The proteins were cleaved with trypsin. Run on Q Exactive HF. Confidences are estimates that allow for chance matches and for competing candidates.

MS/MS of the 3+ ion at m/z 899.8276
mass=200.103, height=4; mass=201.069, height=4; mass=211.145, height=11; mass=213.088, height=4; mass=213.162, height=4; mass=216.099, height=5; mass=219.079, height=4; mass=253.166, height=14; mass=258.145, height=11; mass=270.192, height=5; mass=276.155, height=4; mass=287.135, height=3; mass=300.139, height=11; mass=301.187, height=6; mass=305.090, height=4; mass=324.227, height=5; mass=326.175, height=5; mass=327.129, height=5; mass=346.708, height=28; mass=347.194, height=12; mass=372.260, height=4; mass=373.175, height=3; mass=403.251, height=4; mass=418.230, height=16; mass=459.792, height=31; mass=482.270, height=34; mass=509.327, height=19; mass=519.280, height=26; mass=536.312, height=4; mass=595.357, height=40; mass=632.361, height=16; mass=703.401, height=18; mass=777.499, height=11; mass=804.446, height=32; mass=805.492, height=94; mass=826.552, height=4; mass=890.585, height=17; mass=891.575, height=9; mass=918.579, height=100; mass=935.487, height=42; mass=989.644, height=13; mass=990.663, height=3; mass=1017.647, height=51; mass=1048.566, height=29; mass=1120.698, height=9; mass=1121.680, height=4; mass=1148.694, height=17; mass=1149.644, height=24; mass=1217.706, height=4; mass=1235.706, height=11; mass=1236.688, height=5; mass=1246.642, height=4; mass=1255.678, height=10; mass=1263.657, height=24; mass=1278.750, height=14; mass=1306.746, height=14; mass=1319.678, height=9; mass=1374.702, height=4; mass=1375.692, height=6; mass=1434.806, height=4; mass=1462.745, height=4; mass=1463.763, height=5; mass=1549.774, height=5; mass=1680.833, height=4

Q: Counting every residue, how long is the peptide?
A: The peptide has 25 residues.

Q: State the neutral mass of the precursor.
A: A neutral mass of 2696.461 Da follows from (m/z − 1.00728) × 3.

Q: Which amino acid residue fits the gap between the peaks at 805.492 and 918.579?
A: The gap comes to 113.087. The residue that fits is leucine or isoleucine (L/I), residue mass 113.084.

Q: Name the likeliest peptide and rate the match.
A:
  LRPDLPIIVMSAQNTLMTALTAAEK (prob. 0.99)

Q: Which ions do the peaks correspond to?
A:
  200.103 internal AQ
  201.069 internal MS-H2O
  211.145 internal LP
  213.088 internal PD
  213.162 internal IV
  216.099 internal NT
  219.079 internal MS
  253.166 b2-NH3
  258.145 y2-H2O
  270.192 b2
  276.155 y2
  287.135 internal SAQ
  324.227 internal LPI
  346.708 b6(2+)
  347.194 y3
  373.175 internal TAAE
  403.251 b7(2+)
  418.230 y4
  459.792 b8(2+)
  482.270 b4
  509.327 b9(2+)
  519.280 y5
  536.312 internal PDLPI
  595.357 b5
  632.361 y6
  703.401 y7
  777.499 a7
  804.446 y8
  805.492 b7
  890.585 a8
  918.579 b8
  935.487 y9
  989.644 a9
  1017.647 b9
  1048.566 y10
  1120.698 a10
  1148.694 b10
  1217.706 b11-H2O
  1235.706 b11
  1246.642 y12-NH3
  1263.657 y12
  1306.746 b12
  1374.702 y13-NH3
  1434.806 b13
  1462.745 y14
  1549.774 y15
  1680.833 y16